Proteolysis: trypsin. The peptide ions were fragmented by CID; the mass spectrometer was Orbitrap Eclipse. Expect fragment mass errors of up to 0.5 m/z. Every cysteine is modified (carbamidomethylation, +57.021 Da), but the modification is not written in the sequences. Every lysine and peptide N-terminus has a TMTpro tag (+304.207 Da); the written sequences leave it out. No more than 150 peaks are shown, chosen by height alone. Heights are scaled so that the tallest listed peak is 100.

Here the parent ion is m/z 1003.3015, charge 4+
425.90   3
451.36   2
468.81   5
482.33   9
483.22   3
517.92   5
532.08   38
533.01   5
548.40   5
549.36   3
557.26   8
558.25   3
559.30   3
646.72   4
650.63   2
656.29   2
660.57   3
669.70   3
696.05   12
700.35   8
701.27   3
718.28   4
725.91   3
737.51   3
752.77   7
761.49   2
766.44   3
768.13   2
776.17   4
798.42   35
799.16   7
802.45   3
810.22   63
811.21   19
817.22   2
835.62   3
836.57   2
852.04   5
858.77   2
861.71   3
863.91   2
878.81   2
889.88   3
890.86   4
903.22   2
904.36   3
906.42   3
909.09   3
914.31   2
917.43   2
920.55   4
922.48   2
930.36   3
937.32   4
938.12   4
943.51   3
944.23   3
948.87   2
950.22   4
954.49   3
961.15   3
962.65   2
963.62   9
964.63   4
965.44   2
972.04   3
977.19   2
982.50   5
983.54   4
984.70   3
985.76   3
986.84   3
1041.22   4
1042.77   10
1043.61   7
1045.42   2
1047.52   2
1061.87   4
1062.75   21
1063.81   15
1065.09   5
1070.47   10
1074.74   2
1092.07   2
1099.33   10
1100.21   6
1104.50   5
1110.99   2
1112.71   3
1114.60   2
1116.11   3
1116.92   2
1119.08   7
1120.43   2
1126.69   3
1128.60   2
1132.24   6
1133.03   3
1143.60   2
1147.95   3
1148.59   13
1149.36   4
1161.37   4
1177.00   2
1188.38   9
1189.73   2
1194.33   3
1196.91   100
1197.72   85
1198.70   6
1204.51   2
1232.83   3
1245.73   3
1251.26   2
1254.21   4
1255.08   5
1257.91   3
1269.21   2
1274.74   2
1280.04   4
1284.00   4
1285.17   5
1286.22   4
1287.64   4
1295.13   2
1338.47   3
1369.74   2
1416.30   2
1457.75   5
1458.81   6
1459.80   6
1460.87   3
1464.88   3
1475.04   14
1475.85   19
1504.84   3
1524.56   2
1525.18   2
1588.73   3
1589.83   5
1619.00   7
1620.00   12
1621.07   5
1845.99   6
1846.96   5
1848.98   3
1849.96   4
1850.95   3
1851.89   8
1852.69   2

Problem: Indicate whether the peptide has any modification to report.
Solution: None.

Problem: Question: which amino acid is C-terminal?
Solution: Arginine [R].

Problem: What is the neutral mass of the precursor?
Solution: The m/z less the proton mass (1.00728), all multiplied by 4, is 4009.177 Da.

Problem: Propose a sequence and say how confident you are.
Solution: KLLVPCALDPPNPNCYVCASKPEVTVR
Reliability: 99%

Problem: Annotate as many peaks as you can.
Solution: {"482.33": "b3(2+)", "532.08": "b4(2+)", "696.05": "b7(2+)", "700.35": "y6", "701.27": "y6 M+1", "737.51": "b1", "798.42": "y18(3+)", "810.22": "b9(2+)", "963.62": "b3", "964.63": "b3 M+1", "1042.77": "y15(2+)", "1062.75": "b4", "1063.81": "b4 M+1", "1099.33": "y16(2+)", "1196.91": "y18(2+)", "1475.04": "y23(2+)", "1475.85": "a8", "1619.00": "b9"}

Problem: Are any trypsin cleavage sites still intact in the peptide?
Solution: 1, C-terminal to K1.

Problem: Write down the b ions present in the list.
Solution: b1, b3, b4, b7 and b9.

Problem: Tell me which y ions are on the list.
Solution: y6, y15, y16, y18 and y23.

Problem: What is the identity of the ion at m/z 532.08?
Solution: mz=532.08; ion=b4(2+); description=the first 4 residues (KLLV), charge 2+